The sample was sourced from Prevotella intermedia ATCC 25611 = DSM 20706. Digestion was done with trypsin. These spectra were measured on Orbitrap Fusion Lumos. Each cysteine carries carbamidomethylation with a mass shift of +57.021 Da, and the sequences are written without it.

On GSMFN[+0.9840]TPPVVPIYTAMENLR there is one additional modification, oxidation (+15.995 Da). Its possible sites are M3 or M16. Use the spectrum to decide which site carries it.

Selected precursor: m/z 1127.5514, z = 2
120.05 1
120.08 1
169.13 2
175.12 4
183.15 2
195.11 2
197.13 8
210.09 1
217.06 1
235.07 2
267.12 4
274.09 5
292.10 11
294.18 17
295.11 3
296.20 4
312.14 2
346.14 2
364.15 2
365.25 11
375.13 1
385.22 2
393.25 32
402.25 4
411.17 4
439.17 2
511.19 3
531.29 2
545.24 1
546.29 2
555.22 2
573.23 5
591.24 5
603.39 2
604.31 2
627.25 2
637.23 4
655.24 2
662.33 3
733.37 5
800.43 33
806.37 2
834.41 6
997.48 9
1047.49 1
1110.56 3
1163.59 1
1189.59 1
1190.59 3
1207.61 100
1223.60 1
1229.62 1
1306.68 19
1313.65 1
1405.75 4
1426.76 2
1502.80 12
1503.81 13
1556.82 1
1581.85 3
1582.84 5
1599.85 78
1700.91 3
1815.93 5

Agreement with y14^2+ at 800.43, y10 at 1207.61 and y14 at 1599.85 is found for M3 but not for M16. Assigned site M3: GSM[+15.9949]FN[+0.9840]TPPVVPIYTAMENLR.

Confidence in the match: secure
Assignments:
120.08: imm(F)
169.13: int. PV-CO
175.12: y1
195.11: int. PP
197.13: int. PV
217.06: int. SM[+15.9949]-H2O
235.07: int. SM[+15.9949]
267.12: int. M[+15.9949]F-CO
274.09: b3-H2O
292.10: b3
294.18: int. PPV
295.11: int. M[+15.9949]F
296.20: int. PVV
346.14: int. FN[+0.9840]T-H2O
364.15: int. FN[+0.9840]T
375.13: int. MEN
385.22: y3-NH3
393.25: int. PPVV
402.25: y3
411.17: a4
439.17: b4
511.19: int. M[+15.9949]FN[+0.9840]T
531.29: y4
546.29: int. PIYTA
591.24: b6-CH4SO
603.39: int. PPVVPI
604.31: y10^2+
627.25: a6
637.23: b6-H2O
655.24: b6
662.33: y5
733.37: y6
800.43: y14^2+
834.41: y7
997.48: y8
1110.56: y9
1189.59: y10-H2O
1190.59: y10-NH3
1207.61: y10
1306.68: y11
1405.75: y12
1502.80: y13
1503.81: y13 M+1
1581.85: y14-H2O
1582.84: y14-NH3
1599.85: y14
1700.91: y15
1815.93: y16